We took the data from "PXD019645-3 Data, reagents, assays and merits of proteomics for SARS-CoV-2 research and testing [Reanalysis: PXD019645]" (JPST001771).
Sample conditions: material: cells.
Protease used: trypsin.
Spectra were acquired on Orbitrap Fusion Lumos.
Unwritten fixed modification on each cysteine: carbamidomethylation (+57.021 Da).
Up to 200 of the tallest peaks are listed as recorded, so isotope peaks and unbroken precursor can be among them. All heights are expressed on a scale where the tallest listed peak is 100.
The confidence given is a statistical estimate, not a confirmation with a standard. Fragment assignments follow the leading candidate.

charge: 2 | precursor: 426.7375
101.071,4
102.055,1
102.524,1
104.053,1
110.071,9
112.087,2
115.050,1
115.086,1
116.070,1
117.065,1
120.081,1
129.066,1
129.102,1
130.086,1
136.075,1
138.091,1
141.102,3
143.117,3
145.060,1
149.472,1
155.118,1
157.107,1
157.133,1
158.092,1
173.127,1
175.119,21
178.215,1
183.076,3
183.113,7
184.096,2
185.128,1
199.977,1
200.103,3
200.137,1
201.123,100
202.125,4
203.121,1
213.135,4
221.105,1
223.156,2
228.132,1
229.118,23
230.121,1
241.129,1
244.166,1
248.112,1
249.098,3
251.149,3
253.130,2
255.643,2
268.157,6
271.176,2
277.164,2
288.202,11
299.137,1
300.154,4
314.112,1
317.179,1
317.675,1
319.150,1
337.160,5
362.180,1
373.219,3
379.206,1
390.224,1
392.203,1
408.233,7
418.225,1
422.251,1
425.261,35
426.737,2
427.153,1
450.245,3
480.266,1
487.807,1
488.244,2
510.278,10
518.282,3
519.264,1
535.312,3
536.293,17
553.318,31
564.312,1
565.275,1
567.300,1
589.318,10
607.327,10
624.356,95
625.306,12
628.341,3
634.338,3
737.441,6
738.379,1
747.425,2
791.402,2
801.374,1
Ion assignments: 175.12 = y1 +R, 288.20 = y2 +L, 553.32 = y4 +QH, 277.16 = y4^2+, 624.36 = y5 +A, 737.44 = y6 +L, 229.12 = b2 +DL, 300.15 = b3 +A, 565.28 = b5 +QH, 157.11 = y1-H2O, 158.09 = y1-NH3, 271.18 = y2-NH3, 408.23 = y3-NH3, 535.31 = y4-H2O, 536.29 = y4-NH3, 607.33 = y5-NH3, 201.12 = a2, 418.23 = parent-NH3^2+, 426.74 = parent^2+, 157.13 = internal LA-CO, 185.13 = internal LA, 200.10 = internal AQ, 223.16 = internal HL-CO, 251.15 = internal HL, 337.16 = internal AQH, 379.21 = internal QHL, 450.25 = internal LAQH, 101.07 = imm(Q), 110.07 = imm(H), 112.09 = imm(R-NH3), 202.13 = a2 M+1, 230.12 = b2 M+1
Proposed sequence: DLAQHLR
How sure: fairly confident, 95%
PTMs: none
Molecular formula: C36H61N13O11
Monoisotopic mass: 851.4613 Da
Precursor mass error: -1.1 ppm
Explained intensity: 70%
Cleavages seen: 5 of 6
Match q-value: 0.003
Observed mass: 851.460 Da
Residues whose order the peaks leave open: Q4-H5